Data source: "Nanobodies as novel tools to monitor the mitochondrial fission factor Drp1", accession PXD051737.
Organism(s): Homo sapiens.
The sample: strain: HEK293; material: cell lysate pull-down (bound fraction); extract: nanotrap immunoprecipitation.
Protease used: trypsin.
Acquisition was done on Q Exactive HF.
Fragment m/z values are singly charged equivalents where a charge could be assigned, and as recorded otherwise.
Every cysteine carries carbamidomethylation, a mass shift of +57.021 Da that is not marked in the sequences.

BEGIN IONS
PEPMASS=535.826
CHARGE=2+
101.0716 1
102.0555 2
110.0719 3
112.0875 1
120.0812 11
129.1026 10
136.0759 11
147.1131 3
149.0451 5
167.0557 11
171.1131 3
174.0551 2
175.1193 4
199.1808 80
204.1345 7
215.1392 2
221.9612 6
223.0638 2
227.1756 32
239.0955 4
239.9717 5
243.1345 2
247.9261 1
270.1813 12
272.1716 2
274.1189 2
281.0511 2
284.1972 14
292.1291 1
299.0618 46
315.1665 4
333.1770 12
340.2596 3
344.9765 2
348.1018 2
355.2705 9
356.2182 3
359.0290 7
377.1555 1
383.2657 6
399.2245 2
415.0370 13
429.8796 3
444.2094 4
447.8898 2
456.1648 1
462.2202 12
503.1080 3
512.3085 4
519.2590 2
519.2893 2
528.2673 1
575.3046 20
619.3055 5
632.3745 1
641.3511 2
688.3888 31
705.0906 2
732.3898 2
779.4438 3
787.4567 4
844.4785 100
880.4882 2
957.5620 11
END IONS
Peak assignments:
  102.0555 imm E
  129.1026 y1-18
  147.1131 y1
  171.1131 int LG
  199.1808 a2
  204.1345 y2
  215.1392 int IE-28
  227.1756 b2
  243.1345 int IE
  270.1813 int LGV
  284.1972 b3
  315.1665 y3-18
  333.1770 y3
  355.2705 a4
  356.2182 int IIE
  383.2657 b4
  444.2094 y4-18
  462.2202 y4
  575.3046 y5
  688.3888 y6
  787.4567 y7
  844.4785 y8
  957.5620 y9
Rank 1: LLGVIIEEGK - 99%
Calculated monoisotopic mass: 1069.6383 Da | Intensity explained: 67% | Backbone bonds with an ion: 9 of 9 | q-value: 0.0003 | Protein's organism: Homo sapiens